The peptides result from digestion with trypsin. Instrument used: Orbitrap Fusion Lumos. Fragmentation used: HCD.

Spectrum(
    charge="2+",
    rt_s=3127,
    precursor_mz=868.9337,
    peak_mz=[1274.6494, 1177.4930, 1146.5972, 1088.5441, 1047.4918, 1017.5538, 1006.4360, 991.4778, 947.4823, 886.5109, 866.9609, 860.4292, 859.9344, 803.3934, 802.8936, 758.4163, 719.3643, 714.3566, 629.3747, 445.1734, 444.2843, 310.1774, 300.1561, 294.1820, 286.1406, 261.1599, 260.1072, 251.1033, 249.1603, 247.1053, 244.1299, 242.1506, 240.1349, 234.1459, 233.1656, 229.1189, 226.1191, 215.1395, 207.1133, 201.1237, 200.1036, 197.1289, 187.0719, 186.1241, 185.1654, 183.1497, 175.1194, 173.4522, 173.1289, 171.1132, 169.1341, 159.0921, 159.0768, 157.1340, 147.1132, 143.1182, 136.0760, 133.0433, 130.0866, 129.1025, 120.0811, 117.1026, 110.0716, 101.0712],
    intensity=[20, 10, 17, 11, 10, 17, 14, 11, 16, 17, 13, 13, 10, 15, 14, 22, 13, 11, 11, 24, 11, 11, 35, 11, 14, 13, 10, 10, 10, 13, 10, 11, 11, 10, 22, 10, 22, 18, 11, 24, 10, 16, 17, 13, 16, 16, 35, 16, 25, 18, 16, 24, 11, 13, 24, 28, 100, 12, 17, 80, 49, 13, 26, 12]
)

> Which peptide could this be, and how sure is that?
1) DALYQEMKEANVLGR: 99%

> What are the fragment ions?
m/z 175.1194: y1
m/z 629.3747: y6
m/z 758.4163: y7
m/z 886.5109: y8
m/z 1017.5538: y9
m/z 1146.5972: y10
m/z 1274.6494: y11
m/z 719.3643: y12++
m/z 187.0719: b2
m/z 300.1561: b3
m/z 159.0768: a2
m/z 859.9344: prec-H2O++
m/z 860.4292: prec-NH3++
m/z 101.0712: Q immonium
m/z 136.0760: Y immonium